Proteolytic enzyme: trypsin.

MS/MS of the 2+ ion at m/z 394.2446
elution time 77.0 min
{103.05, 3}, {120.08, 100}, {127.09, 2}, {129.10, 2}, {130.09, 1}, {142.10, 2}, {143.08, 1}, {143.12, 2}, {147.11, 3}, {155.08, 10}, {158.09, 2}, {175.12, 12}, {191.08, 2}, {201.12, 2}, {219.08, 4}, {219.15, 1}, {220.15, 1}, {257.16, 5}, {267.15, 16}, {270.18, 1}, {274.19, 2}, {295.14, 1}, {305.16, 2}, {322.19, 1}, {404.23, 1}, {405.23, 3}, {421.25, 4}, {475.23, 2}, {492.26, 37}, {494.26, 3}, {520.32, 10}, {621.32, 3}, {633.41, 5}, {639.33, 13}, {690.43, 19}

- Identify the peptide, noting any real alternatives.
  PGIVVFR [very high]

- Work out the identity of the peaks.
  120.08: immonium F
127.09: a2+
155.08: b2+
158.09: y1-NH3+
175.12: y1+
270.18: internal GIV
305.16: y2-NH3+
322.19: y2+
404.23: y3-NH3+
421.25: y3+
520.32: y4+
633.41: y5+
690.43: y6+